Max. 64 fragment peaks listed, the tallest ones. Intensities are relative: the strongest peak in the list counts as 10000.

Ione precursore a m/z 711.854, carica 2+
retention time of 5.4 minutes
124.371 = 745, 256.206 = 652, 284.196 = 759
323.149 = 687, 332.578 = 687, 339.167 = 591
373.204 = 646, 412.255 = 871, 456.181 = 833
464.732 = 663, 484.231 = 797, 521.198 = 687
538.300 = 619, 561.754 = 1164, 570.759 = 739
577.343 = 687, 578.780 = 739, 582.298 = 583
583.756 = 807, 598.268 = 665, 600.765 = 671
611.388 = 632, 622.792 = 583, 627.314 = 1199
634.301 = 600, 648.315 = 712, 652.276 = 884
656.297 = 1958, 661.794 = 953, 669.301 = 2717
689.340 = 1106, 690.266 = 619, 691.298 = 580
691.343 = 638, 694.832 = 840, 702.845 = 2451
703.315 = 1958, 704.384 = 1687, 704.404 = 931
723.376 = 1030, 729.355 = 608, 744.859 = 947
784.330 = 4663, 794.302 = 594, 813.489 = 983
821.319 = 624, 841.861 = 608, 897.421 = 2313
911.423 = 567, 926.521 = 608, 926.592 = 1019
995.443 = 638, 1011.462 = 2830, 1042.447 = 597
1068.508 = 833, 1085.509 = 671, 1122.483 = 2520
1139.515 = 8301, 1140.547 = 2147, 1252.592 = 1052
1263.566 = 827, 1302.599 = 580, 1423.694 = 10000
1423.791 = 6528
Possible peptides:
#1 [+57.0215]-LIQNLDANHDGR 80%
Peak assignments:
124.371 = 745 unassigned, 256.206 = 652 a2, 284.196 = 759 b2
323.149 = 687 unassigned, 332.578 = 687 unassigned, 339.167 = 591 unassigned
373.204 = 646 unassigned, 412.255 = 871 b3, 456.181 = 833 unassigned
464.732 = 663 unassigned, 484.231 = 797 y4, 521.198 = 687 unassigned
538.300 = 619 unassigned, 561.754 = 1164 y10-NH3²⁺, 570.759 = 739 unassigned
577.343 = 687 unassigned, 578.780 = 739 unassigned, 582.298 = 583 unassigned
583.756 = 807 unassigned, 598.268 = 665 y5, 600.765 = 671 unassigned
611.388 = 632 unassigned, 622.792 = 583 unassigned, 627.314 = 1199 unassigned
634.301 = 600 unassigned, 648.315 = 712 unassigned, 652.276 = 884 y6-NH3
656.297 = 1958 unassigned, 661.794 = 953 unassigned, 669.301 = 2717 y6
689.340 = 1106 unassigned, 690.266 = 619 unassigned, 691.298 = 580 unassigned
691.343 = 638 unassigned, 694.832 = 840 unassigned, 702.845 = 2451 prec-H2O²⁺
703.315 = 1958 unassigned, 704.384 = 1687 unassigned, 704.404 = 931 unassigned
723.376 = 1030 unassigned, 729.355 = 608 unassigned, 744.859 = 947 unassigned
784.330 = 4663 y7, 794.302 = 594 unassigned, 813.489 = 983 unassigned
821.319 = 624 unassigned, 841.861 = 608 unassigned, 897.421 = 2313 y8
911.423 = 567 unassigned, 926.521 = 608 unassigned, 926.592 = 1019 unassigned
995.443 = 638 unassigned, 1011.462 = 2830 y9, 1042.447 = 597 unassigned
1068.508 = 833 unassigned, 1085.509 = 671 unassigned, 1122.483 = 2520 y10-NH3
1139.515 = 8301 y10, 1140.547 = 2147 unassigned, 1252.592 = 1052 y11
1263.566 = 827 unassigned, 1302.599 = 580 unassigned, 1423.694 = 10000 unassigned
1423.791 = 6528 unassigned

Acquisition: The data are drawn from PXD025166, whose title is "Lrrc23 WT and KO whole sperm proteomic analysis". This sample is of Mus musculus origin. Sample details: material: sperm; genotype: Lrrc23 knockout; extract: urea lysate, trypsin digest. Protease used: trypsin. The instrument used was timsTOF Pro.